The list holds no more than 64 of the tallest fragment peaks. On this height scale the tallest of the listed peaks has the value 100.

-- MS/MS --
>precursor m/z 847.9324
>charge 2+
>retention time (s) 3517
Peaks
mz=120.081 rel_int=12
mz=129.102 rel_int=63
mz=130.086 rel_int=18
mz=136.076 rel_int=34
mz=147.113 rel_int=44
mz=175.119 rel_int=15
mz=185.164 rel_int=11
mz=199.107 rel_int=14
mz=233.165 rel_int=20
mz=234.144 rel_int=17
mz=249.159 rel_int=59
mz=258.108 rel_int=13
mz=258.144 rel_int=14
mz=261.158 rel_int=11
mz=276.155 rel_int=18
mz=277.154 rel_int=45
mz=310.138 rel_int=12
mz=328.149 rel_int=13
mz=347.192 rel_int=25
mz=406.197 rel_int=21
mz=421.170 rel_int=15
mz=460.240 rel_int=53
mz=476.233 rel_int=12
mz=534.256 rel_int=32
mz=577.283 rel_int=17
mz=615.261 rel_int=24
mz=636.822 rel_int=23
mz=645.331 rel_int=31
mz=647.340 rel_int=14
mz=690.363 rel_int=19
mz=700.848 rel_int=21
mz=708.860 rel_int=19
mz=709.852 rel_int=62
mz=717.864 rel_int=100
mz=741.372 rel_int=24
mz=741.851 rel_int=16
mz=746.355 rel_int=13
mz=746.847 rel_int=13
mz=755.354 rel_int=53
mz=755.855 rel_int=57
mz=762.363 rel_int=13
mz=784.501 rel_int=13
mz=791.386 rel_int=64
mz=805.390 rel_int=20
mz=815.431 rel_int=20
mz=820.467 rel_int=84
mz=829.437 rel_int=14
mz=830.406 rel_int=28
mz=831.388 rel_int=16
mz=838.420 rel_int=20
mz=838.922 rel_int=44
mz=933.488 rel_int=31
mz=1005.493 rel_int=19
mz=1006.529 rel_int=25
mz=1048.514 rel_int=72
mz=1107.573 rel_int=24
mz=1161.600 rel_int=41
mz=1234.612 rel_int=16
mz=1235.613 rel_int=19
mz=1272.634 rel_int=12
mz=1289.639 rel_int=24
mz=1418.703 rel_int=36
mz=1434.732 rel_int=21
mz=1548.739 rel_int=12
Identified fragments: y1-H2O = 129.102; y1-NH3 = 130.086; immonium Y = 136.076; y1 = 147.113; a2 = 249.159; internal EQ = 258.108; y2-H2O = 258.144; y2 = 276.155; b2 = 277.154; y3 = 347.192; b3 = 406.197; internal YEQ = 421.170; y4 = 476.233; b4 = 534.256; y5 = 577.283; y11-NH3++ = 636.822; y11++ = 645.331; b5 = 647.340; y6 = 690.363; y12-H2O++ = 700.848; y12++ = 709.852; b6 = 762.363; y13++ = 791.386; y7 = 805.390; p-H2O++ = 838.922; y8 = 933.488; b8 = 1005.493; y9 = 1048.514; y10 = 1161.600; y11-NH3 = 1272.634; y12 = 1418.703; b13 = 1548.739
Peptide: IYEQIDKDLTEAEK 0.90
Mods: none
Calculated monoisotopic mass: 1693.8410 Da
Precursor mass error: +5.4 ppm
Explained intensity: 54%
Bonds covered: 13 of 13
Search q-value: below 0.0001

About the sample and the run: The peptides result from digestion with trypsin. Acquisition: HCD on Orbitrap Exploris 480.